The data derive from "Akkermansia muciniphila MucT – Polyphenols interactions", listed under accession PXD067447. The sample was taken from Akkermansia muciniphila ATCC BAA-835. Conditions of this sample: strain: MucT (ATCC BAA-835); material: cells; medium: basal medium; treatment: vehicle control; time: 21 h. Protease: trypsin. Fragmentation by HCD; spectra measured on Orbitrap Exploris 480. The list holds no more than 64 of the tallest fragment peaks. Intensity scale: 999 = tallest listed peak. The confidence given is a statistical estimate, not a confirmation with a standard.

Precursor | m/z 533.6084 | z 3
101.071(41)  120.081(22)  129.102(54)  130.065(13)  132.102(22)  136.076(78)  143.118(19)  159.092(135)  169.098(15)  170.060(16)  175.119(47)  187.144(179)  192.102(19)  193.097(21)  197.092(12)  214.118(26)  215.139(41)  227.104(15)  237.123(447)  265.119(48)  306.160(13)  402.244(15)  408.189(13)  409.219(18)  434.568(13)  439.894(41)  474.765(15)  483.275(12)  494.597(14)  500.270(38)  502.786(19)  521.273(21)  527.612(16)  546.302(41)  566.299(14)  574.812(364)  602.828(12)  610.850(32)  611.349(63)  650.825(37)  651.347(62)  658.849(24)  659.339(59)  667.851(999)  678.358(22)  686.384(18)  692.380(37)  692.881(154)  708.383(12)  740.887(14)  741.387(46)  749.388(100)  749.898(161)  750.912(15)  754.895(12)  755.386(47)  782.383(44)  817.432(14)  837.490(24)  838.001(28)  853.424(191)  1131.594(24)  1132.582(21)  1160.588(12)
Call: TYWGSGLRFENLR
Confidence in the match: near certain
PTMs: none
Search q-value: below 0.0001
Source protein: Hydroxymethylbilane synthase (Amuc_0090, B2ULP1)
Residues: 141-153
Species: Akkermansia muciniphila
Precursor neutral mass: 1597.803 Da
Assignments:
m/z 120.081: imm F
m/z 136.076: imm Y
m/z 159.092: imm W
m/z 175.119: y1
m/z 237.123: a2
m/z 265.119: b2
m/z 402.244: y3
m/z 409.219: y6-NH3++
m/z 502.786: y8++
m/z 546.302: y9++
m/z 566.299: y10-NH3++
m/z 574.812: y10++
m/z 658.849: y11-H2O++
m/z 659.339: y11-NH3++
m/z 667.851: y11++
m/z 678.358: y5
m/z 749.388: y12++
m/z 817.432: y6-NH3
m/z 1131.594: y10-NH3
Likely interfering peptide: TIANFLCSAK/2 at m/z 534.28, with b2 215.139, y4 408.189, y5 521.273, y7 782.383, y8 853.424